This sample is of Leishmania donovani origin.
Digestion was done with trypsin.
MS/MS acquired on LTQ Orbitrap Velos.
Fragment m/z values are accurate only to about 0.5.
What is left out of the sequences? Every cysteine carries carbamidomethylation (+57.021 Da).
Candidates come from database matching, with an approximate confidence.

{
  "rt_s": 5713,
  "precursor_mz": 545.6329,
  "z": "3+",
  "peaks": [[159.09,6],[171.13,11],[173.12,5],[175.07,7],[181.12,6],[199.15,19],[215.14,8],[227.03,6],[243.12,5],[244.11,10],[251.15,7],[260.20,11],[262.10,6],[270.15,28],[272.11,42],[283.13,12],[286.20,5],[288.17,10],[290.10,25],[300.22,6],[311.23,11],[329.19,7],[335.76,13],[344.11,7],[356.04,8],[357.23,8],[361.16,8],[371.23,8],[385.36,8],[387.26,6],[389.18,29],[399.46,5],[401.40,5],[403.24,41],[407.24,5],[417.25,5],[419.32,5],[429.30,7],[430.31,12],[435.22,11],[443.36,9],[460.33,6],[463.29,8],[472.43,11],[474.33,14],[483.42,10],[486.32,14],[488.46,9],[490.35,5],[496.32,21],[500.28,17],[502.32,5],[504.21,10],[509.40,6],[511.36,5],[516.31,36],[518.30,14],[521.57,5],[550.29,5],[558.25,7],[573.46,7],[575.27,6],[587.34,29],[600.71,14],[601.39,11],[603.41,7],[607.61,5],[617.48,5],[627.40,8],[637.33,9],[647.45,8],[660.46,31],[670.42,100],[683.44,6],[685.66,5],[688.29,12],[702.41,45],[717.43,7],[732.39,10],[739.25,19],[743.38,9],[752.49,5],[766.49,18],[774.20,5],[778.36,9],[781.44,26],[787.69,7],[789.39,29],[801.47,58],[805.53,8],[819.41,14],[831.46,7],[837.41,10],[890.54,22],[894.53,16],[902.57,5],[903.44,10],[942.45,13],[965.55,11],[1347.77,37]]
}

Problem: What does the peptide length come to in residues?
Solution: The peptide has 15 residues.

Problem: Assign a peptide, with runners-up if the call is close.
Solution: ASEFTTSLKPTSPIR
Conf.: 98%

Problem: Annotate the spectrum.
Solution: 670.42 = y(6); 1347.77 = y(12) or b(13); 270.15 = b(3)-H2O or y(2)-H2O; 739.25 = y(13)^2+; 500.28 = y(9)^2+; 600.71 = y(11)^2+; 819.41 = b(8)-H2O; 518.30 = b(5)-H2O; 474.33 = b(9)-H2O^2+; 335.76 = y(6)^2+; 965.55 = b(9); 435.22 = b(4); 260.20 = a(3); 472.43 = y(4); 483.42 = b(9)^2+; 288.17 = y(2) or b(3); 837.41 = b(8); 637.33 = b(6); 385.36 = y(3); 175.07 = y(1); 159.09 = b(2); 419.32 = b(8)^2+; 550.29 = y(10)^2+; 417.25 = b(4)-H2O

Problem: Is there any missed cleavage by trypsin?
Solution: Zero.

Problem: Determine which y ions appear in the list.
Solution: y1, y3, y4, y6, y9, y10, y11 and y13.